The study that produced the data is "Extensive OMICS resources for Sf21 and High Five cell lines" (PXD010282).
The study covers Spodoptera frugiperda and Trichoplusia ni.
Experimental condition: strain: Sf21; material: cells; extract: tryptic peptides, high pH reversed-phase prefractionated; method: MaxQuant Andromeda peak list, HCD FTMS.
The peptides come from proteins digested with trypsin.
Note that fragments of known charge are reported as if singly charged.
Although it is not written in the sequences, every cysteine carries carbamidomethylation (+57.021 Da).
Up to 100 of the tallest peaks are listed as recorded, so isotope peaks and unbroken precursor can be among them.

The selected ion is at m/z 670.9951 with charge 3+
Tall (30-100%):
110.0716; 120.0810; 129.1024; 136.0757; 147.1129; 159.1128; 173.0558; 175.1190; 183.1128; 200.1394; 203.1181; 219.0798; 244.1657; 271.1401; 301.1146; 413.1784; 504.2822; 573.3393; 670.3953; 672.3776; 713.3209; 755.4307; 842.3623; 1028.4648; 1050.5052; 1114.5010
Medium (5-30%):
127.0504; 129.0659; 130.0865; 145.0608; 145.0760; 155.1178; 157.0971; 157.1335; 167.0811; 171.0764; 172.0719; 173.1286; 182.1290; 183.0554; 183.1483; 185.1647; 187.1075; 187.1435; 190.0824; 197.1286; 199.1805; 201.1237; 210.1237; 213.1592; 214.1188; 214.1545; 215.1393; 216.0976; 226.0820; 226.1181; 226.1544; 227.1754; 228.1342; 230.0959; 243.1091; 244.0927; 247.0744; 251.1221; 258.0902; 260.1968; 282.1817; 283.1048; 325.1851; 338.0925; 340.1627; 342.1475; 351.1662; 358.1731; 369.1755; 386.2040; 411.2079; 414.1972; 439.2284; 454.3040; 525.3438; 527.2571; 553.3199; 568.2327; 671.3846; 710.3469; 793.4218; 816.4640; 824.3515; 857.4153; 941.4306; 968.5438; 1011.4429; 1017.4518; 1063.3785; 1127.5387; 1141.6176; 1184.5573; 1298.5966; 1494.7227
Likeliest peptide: GDQLLSVNGVSVEGENHEK (99%)
Theoretical neutral mass: 2009.9654 Da | Bonds covered: 12 of 18 | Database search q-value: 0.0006 | From protein: Protein lin-7 homolog (LOC118267013, A0A2H1WWF0) | Protein positions: 137-155
Peak labels:
y9+	1028.4648
y1-H2O+	129.1024
b3+	301.1146
y1+	147.1129
b2+	173.0558
y6+	713.3209
y7+	842.3623
Imm-H	110.0716
internal VNG	271.1401
y12+	1298.5966
y11+	1184.5573
y1-NH3+	130.0865
y8+	941.4306
internal SVNG	358.1731
y7-H2O+	824.3515
y9-NH3+	1011.4429
b4+	414.1972
y4+	527.2571
b3-H2O+	283.1048
a2+	145.0608
y10+	1127.5387
a4+	386.2040